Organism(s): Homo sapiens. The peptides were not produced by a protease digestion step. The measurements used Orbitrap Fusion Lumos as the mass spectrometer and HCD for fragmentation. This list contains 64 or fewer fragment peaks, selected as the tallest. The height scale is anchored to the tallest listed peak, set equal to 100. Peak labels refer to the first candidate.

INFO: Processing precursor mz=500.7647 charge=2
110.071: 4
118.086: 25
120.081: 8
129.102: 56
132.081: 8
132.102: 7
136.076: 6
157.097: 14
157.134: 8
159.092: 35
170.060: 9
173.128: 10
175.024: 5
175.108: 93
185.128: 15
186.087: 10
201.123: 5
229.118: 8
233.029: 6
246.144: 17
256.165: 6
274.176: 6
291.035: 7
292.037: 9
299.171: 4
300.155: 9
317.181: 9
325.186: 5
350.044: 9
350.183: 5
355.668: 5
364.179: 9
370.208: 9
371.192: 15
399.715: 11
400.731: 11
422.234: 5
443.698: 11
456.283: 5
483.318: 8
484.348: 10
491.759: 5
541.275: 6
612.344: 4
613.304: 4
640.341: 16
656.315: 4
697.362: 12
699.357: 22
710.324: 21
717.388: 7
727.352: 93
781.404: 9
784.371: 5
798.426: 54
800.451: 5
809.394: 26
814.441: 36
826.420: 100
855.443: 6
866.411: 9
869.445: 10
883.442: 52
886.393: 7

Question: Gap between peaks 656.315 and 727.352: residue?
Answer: Spacing 71.037 -> alanine (A), residue mass 71.037.

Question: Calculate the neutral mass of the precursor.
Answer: 999.515 Da, i.e. (m/z − 1.00728) × 2.

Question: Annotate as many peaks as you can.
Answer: y1 = 118.086; y2 = 175.108; y3 = 274.176; y7 = 717.388; y8 = 814.441; b5 = 656.315; b6 = 727.352; b6++ = 364.179; b7 = 826.420; b8 = 883.442; y2-H2O = 157.097; y3-H2O = 256.165; b3-H2O = 422.234; b6-NH3 = 710.324; b6-NH3++ = 355.668; b7-NH3 = 809.394; b8-NH3 = 866.411; a6 = 699.357; a7 = 798.426; a8 = 855.443; precursor-H2O++ = 491.759; int PRESA = 541.275; int PRESAV = 640.341; Imm-W = 159.092

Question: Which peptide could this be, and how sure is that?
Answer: {"WPRESAVGV": "very high"}

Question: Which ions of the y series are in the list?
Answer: y1, y2, y3, y7 and y8.

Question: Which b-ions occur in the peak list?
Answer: b5, b6, b7 and b8.

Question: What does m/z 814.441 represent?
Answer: The identity of the m/z 814.441 peak is y8: the last 8 residues (PRESAVGV), charge 1+.

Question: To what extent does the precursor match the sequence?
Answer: Calculated m/z 500.7642 implies an error of +1.1 ppm.